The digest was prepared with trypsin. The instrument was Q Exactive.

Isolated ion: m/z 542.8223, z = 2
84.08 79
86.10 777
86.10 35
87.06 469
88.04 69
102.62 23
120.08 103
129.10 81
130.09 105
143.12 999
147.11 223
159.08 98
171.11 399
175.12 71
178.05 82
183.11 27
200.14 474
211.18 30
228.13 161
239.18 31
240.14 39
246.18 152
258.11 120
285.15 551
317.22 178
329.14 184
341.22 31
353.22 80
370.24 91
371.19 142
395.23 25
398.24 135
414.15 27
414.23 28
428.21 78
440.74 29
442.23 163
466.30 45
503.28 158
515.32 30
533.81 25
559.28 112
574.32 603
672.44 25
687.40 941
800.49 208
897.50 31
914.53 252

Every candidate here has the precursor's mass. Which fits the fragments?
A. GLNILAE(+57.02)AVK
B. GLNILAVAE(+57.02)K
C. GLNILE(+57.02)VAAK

Answer: A

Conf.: 0.90
Identified fragments:
| m/z | ion |
|---|---|
| 84.08 | imm. K-NH3 |
| 86.10 | imm. L/I |
| 87.06 | imm. N |
| 129.10 | y1-H2O |
| 130.09 | y1-NH3 |
| 143.12 | a2 |
| 147.11 | y1 |
| 171.11 | b2 |
| 200.14 | int LN-CO |
| 228.13 | int LN |
| 246.18 | y2 |
| 258.11 | int AE(+57.02) |
| 285.15 | b3 |
| 317.22 | y3 |
| 329.14 | int AE(+57.02)A |
| 341.22 | int LNI |
| 370.24 | a4 |
| 371.19 | int LAE(+57.02) |
| 398.24 | b4 |
| 428.21 | int AE(+57.02)AV |
| 442.23 | int LAE(+57.02)A |
| 503.28 | y4 |
| 533.81 | precursor-H2O++ |
| 574.32 | y5 |
| 687.40 | y6 |
| 800.49 | y7 |
| 897.50 | y8-NH3 |
| 914.53 | y8 |